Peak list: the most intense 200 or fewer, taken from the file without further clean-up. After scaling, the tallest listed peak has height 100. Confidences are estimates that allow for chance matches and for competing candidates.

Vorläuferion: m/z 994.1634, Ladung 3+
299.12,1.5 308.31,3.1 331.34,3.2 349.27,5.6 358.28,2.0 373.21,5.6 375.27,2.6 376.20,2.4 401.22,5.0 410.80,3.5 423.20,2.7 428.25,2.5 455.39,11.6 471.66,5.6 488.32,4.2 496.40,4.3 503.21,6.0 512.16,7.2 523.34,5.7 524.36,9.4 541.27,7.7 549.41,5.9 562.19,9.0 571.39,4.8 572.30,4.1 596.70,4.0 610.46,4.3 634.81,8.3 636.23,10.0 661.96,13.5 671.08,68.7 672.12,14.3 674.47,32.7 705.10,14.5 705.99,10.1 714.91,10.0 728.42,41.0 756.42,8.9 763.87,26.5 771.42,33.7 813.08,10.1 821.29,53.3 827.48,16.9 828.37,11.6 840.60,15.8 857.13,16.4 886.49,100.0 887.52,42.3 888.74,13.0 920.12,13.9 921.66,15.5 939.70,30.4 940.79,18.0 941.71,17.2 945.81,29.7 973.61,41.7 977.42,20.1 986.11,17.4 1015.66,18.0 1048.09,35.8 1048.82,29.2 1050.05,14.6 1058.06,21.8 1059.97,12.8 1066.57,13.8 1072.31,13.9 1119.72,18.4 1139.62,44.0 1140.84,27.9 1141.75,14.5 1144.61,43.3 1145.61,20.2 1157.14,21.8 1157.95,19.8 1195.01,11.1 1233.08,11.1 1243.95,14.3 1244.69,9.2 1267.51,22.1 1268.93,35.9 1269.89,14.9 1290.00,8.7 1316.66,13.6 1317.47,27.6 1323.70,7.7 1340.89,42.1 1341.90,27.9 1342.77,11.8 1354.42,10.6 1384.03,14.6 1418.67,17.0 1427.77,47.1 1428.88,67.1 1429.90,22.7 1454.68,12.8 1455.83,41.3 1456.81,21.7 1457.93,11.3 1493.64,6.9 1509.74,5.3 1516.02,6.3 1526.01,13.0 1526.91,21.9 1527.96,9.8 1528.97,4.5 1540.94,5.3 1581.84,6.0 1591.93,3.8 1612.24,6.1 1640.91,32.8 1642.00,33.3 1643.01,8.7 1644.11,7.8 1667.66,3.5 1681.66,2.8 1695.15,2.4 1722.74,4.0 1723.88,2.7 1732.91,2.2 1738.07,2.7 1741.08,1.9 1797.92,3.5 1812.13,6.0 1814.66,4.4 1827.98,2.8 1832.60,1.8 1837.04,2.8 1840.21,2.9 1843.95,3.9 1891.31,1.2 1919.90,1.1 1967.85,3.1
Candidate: VK[+57.0215]VWGNVVTVEWADPVEEPDPEVMAK
Posterior probability: 25%
Other candidates: [+57.0215]-VKVWGNVVTVEWADPVEEPDPEVMAK, 20%
Neutral mass: 2979.468 Da
Annotation, taking the likeliest candidate: 886.49 (y8), 671.08 (y12++), 821.29 (b14++), 1139.62 (b10), 1144.61 (y10), 887.52 (y8 iso1), 1340.89 (y12), 1455.83 (y13), 728.42 (y13++), 1268.93 (b11), 1048.09 (b18++), 1642.00 (b14 iso1), 1640.91 (b14), 674.47 (y6), 939.70 (b8), 1341.90 (y12 iso1), 763.87 (y14++ or b13++), 1267.51 (b22++), 1526.91 (y14), 1456.81 (y13 iso1), 1145.61 (y10 iso1), 940.79 (b8 iso1), 1015.66 (y9), 857.13 (y15++), 840.60 (b7), 921.66 (y16++ or b8-H2O), 1269.89 (b11 iso1), 1316.66 (b23++), 1526.01 (b13), 1527.96 (y14 iso1), 1323.70 (y12-NH3), 349.27 (y3), 1509.74 (y14-NH3), 610.46 (b5-NH3), 331.34 (y3-H2O), 1837.04 (b16), 1738.07 (b15)

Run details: Species listed for the study: Homo sapiens and Mus musculus. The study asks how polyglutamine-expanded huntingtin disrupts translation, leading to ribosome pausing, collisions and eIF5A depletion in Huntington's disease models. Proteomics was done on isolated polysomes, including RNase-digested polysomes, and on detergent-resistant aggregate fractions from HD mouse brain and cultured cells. Polysome or detergent-resistant aggregate proteins precipitated with methanol-chloroform, reduced, alkylated and trypsin digested in urea. Peptides were separated by nanoLC on a C18 EASY-Spray column and analysed by data-dependent MS/MS on a Q Exactive Plus or Orbitrap Elite. Conditions of this sample: method: CID, ion trap MS/MS peak list (MaxQuant). Cleavage enzyme: trypsin. Fragment m/z values are accurate only to about 0.5.